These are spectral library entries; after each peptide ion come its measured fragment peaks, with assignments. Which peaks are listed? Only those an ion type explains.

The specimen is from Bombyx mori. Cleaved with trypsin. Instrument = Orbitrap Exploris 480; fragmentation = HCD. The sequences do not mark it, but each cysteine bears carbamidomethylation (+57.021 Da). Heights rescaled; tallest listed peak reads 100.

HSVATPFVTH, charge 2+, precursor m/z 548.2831
120.081:45 imm F;
156.077:100 y1;
225.099:37 b2;
239.115:26 y2-H2O;
257.125:42 y2;
478.244:18 b5-H2O;
496.257:16 b5;
600.310:16 y5;
740.380:16 b7;
871.455:19 y8
Confidence in the match: 0.98